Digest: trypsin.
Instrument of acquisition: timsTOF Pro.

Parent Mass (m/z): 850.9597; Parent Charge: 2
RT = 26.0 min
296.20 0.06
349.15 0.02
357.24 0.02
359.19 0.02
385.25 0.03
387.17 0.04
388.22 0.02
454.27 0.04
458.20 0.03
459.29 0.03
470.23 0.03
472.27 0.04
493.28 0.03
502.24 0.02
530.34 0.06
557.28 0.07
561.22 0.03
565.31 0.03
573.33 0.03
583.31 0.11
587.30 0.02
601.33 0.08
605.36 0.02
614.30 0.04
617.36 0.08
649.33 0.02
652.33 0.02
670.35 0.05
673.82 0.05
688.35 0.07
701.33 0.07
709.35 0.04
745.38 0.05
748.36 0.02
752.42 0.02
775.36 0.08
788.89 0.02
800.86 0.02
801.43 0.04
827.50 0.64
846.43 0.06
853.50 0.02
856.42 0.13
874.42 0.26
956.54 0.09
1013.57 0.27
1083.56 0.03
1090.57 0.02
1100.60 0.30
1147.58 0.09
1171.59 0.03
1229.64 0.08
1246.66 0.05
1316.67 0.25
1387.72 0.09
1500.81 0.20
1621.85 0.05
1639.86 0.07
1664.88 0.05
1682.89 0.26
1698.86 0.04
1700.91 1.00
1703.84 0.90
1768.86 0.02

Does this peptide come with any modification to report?
Modifications to report: none.

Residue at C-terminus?
Lysine, K.

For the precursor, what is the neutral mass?
A neutral mass of 1699.905 Da follows from (m/z − 1.00728) × 2.

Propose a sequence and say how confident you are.
VTIASESGEPLSAAQIK (prob. 99%)

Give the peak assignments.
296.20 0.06 [b(3)-H2O]
349.15 0.02 [none]
357.24 0.02 [none]
359.19 0.02 [none]
385.25 0.03 [b(4)]
387.17 0.04 [none]
388.22 0.02 [none]
454.27 0.04 [b(5)-H2O]
458.20 0.03 [none]
459.29 0.03 [y(4)]
470.23 0.03 [none]
472.27 0.04 [b(5)]
493.28 0.03 [none]
502.24 0.02 [none]
530.34 0.06 [y(5)]
557.28 0.07 [none]
561.22 0.03 [none]
565.31 0.03 [none]
573.33 0.03 [a(6)]
583.31 0.11 [b(6)-H2O]
587.30 0.02 [none]
601.33 0.08 [b(6)]
605.36 0.02 [none]
614.30 0.04 [none]
617.36 0.08 [y(6)]
649.33 0.02 [none]
652.33 0.02 [none]
670.35 0.05 [b(7)-H2O]
673.82 0.05 [none]
688.35 0.07 [b(7)]
701.33 0.07 [none]
709.35 0.04 [none]
745.38 0.05 [b(8)]
748.36 0.02 [none]
752.42 0.02 [none]
775.36 0.08 [none]
788.89 0.02 [none]
800.86 0.02 [none]
801.43 0.04 [y(16)²⁺]
827.50 0.64 [y(8)]
846.43 0.06 [none]
853.50 0.02 [none]
856.42 0.13 [b(9)-H2O]
874.42 0.26 [b(9)]
956.54 0.09 [y(9)]
1013.57 0.27 [y(10)]
1083.56 0.03 [y(11)-NH3]
1090.57 0.02 [none]
1100.60 0.30 [y(11)]
1147.58 0.09 [none]
1171.59 0.03 [b(12)]
1229.64 0.08 [y(12)]
1246.66 0.05 [none]
1316.67 0.25 [y(13)]
1387.72 0.09 [y(14)]
1500.81 0.20 [y(15)]
1621.85 0.05 [none]
1639.86 0.07 [none]
1664.88 0.05 [none]
1682.89 0.26 [none]
1698.86 0.04 [none]
1700.91 1.00 [p]
1703.84 0.90 [none]
1768.86 0.02 [none]

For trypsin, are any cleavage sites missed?
No missed sites.

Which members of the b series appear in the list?
b4, b5, b6, b7, b8, b9 and b12.

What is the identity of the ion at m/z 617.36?
The peak at m/z 617.36 is assigned to y(6), which represents the last 6 residues (SAAQIK), charge 1+.

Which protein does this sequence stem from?
methionine--tRNA ligase (L914_02990, W2NZY0), residues 666 to 682; number of other genes with the same peptide: 3.